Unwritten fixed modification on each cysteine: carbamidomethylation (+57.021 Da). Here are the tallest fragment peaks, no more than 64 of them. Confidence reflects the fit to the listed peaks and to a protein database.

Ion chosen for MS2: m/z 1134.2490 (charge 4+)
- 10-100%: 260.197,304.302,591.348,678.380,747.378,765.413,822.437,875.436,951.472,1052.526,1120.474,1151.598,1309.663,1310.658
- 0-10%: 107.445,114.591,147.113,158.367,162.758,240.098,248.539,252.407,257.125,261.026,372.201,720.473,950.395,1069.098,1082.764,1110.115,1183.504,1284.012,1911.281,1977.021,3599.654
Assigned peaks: y1 +K (147.113); y2 +L (260.197); y5 +PAY (591.348); y6 +S (678.380); y7 +S (765.413); y8 +G (822.437); y9 +E (951.472); y10 +T (1052.526); y11 +V (1151.598); y13 +GT (1309.663); int(TRN) (372.201); y13 13C (1310.658)
Candidate: [+42.0106]-YLRTRNEFVQKGEADDEDDDEDGQDNQGTVTEGSSPAYLK (prob. 90%)
Calculated mass: 4532.9964 Da
Mass error: -6.5 ppm
Explained intensity: 59%
Cleavages seen: 10 of 39
Source protein: Protein polybromo-1 (PBRM1, Q86U86)
Measured neutral mass: 4532.967 Da

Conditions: This one is from Homo sapiens. Conditions of this sample: strain: U2OS; material: cells; method: Q Exactive HF; fraction: F1. Fragmentation: HCD.